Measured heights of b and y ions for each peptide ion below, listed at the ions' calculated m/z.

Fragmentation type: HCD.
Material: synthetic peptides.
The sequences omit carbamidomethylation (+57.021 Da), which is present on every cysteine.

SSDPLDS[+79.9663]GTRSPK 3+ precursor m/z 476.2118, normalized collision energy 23
147.113=5% y1
175.071=17% b2
244.166=16% y2
290.098=8% b3
331.198=11% y3
406.687=5% y7^2+
464.200=5% y8^2+
569.269=100% y10^2+
615.262=1% b6
626.782=84% y11^2+
670.298=21% y12^2+
812.366=2% y7
927.393=2% y8

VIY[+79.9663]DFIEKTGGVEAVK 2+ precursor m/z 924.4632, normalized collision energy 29
147.113=28% y1
213.160=21% b2
246.181=26% y2
317.218=29% y3
446.261=25% y4
456.189=37% b3
545.329=3% y5
565.824=2% y11^2+
571.216=53% b4
602.351=15% y6
639.359=14% y12^2+
659.372=38% y7
696.872=12% y13^2+
701.836=5% b12^2+
718.285=59% b5
760.420=64% y8
766.358=18% b13^2+
801.876=32% b14^2+
818.387=100% y14^2+
831.369=28% b6
851.410=8% b15^2+
874.929=35% y15^2+
888.515=60% y9
960.411=23% b7
1017.557=98% y10
1088.506=7% b8
1130.642=47% y11
1189.554=12% b9
1277.710=29% y12
1303.597=4% b11
1392.737=22% y13
1402.665=8% b12
1531.708=9% b13
1602.745=9% b14
1635.767=14% y14
1701.813=7% b15

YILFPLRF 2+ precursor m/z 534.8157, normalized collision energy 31
166.086=2% y1
266.666=4% y4^2+
277.155=36% b2
322.187=3% y2
390.239=6% b3
532.324=52% y4
679.393=41% y5
792.477=100% y6
905.561=6% y7

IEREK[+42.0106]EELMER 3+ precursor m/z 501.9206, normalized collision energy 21
175.119=13% y1
218.105=4% y3^2+
243.134=15% b2
274.647=18% y4^2+
304.162=20% y2
339.168=6% y5^2+
349.695=28% b5^2+
399.235=2% b3
403.689=3% y6^2+
414.217=52% b6^2+
435.202=81% y3
478.738=73% b7^2+
488.742=3% y7^2+
528.278=3% b4
535.280=28% b8^2+
548.286=72% y4
600.800=3% b9^2+
631.314=58% y9^2+
677.329=50% y5
695.835=100% y10^2+
698.383=16% b5
806.371=23% y6
827.426=20% b6
956.468=32% b7
1069.552=7% b8

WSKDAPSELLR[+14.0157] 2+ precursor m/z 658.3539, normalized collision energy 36
189.135=23% y1
274.119=3% b2
302.219=3% y2
364.719=5% y6^2+
415.303=9% y3
517.241=6% b4
521.798=16% y9^2+
565.314=6% y10^2+
588.278=2% b5
631.377=8% y5
728.430=100% y6
799.467=67% y7
914.494=77% y8
1042.589=13% y9
1129.621=14% y10